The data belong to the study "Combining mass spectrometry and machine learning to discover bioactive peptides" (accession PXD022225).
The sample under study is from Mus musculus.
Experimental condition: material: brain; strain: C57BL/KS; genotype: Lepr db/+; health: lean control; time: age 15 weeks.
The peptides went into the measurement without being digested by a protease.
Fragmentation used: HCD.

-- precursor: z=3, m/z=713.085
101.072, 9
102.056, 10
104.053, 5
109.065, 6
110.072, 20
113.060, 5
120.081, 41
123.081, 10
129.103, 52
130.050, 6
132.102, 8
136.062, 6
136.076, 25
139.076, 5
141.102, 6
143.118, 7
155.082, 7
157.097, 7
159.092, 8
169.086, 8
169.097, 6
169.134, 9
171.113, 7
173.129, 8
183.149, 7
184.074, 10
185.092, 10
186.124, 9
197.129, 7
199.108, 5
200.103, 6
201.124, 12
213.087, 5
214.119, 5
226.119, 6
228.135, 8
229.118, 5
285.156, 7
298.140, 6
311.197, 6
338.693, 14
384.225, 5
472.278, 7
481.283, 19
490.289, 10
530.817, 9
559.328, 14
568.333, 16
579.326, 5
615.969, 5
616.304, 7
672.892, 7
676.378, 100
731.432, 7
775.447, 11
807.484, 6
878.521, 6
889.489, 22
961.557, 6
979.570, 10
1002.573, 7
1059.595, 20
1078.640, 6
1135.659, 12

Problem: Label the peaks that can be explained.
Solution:
mz,ion
101.072,a1
120.081,Imm-F
129.103,internal VG-CO
141.102,internal PA-CO
143.118,internal VA-CO
157.097,internal VG
169.097,internal PA
169.134,internal VP-CO
171.113,internal VA
173.129,internal TV-CO
186.124,internal NV-CO
197.129,internal VP
200.103,b2
201.124,internal TV
214.119,internal NV
228.135,internal LN
285.156,internal GLN
338.693,y6^2
384.225,internal VGLN
481.283,b10-H2O^2
490.289,b10^2
530.817,b11-H2O^2
559.328,b12-H2O^2
568.333,b12^2
579.326,y5
672.892,b14-H2O^2
676.378,y6
731.432,b15^2
775.447,y7
807.484,b8
878.521,b9
889.489,y8
961.557,b10-H2O
979.570,b10
1002.573,y9
1059.595,y10
1078.640,b11
1135.659,b12

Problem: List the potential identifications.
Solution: QAAARPLVATVGLNVPASVRF - 0.99

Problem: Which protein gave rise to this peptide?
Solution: Cytochrome b-c1 complex subunit Rieske, mitochondrial (Uqcrfs1, Q9CR68), residues 58 to 78.

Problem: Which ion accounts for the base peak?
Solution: m/z 676.378 is due to y6, that is, the last 6 residues (PASVRF), charge 1+.

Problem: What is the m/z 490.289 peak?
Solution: For m/z 490.289, the assignment is b10^2: the first 10 residues (QAAARPLVAT), charge 2+.